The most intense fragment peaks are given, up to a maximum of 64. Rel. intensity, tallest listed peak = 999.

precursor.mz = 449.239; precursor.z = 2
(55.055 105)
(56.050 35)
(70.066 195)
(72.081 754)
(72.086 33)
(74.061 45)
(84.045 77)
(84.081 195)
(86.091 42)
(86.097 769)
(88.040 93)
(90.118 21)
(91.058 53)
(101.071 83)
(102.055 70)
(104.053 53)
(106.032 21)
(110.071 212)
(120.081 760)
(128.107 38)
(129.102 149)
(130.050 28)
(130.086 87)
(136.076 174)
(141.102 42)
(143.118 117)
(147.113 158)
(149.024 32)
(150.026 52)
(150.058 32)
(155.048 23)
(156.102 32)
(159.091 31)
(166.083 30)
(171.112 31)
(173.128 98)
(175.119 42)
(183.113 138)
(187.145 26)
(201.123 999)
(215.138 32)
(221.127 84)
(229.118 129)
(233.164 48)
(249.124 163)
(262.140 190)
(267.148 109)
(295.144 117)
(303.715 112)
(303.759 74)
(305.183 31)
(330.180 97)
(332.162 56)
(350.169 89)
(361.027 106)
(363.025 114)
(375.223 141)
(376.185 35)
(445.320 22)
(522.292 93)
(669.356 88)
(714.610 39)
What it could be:
1. DLFFLDK, 0.75
2. none of these, 0.25
What each peak is: [(201.123, "a2+"), (86.097, "immonium L/I"), (120.081, "immonium F"), (84.081, "immonium K-NH3"), (262.140, "y2+"), (147.113, "y1+"), (129.102, "y1-H2O+"), (375.223, "y3+"), (229.118, "b2+"), (295.144, "internal-FF"), (267.148, "internal-FF-CO"), (88.040, "a1+"), (522.292, "y4+"), (669.356, "y5+"), (130.086, "y1-NH3+"), (376.185, "b3+")]

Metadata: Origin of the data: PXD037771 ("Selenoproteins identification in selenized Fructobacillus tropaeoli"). The material is from Fructobacillus tropaeoli. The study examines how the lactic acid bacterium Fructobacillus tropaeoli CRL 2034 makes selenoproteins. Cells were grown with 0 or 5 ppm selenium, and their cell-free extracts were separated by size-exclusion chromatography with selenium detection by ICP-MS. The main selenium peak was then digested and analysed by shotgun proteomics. Sample conditions: strain: CRL 2034; material: cell-free extract; medium: MRSf; time: 24 h growth; extract: size-exclusion chromatography selenium peak fraction, trypsin digest. Protein cleavage by trypsin. Which instrument and fragmentation? Q Exactive HF and HCD.